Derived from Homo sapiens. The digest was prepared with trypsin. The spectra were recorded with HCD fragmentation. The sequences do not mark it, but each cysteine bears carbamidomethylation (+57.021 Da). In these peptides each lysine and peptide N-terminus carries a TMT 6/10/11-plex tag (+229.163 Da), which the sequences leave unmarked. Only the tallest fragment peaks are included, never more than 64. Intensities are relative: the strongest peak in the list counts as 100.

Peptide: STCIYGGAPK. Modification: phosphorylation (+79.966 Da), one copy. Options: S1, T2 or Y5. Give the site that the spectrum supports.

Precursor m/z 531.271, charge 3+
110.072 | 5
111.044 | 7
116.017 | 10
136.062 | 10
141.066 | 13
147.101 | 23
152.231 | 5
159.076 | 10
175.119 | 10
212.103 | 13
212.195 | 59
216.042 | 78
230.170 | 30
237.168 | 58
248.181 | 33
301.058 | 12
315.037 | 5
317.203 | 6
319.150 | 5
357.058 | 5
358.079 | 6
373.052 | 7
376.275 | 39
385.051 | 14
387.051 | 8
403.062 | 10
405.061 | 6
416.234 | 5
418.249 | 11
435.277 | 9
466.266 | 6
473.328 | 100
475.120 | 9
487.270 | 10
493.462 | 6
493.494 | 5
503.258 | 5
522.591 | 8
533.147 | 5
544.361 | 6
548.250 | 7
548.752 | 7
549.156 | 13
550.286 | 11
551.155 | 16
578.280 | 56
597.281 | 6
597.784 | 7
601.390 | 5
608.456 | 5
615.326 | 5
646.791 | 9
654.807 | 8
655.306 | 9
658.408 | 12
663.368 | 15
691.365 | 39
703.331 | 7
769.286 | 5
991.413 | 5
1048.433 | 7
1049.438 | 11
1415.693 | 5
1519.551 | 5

The signal assigned to b2 at 418.249, b3 at 578.280 and b4 at 691.365 is compatible with Y5 and not with T2. Ion evidence (b2 at 418.249, b3 at 578.280 and b4 at 691.365) fits Y5, not S1. The site is Y5, that is, STCIY[+79.9663]GGAPK.

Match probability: 99%
Fragment ions:
216.042,immonium Y(ph)
230.170,intact tag
237.168,y2^2+
317.203,b1
358.079,internal Y[+79.9663]GG
376.275,y1
418.249,b2
473.328,y2
544.361,y3
550.286,a3
578.280,b3
601.390,y4
658.408,y5
663.368,a4
691.365,b4
991.413,b6
1048.433,b7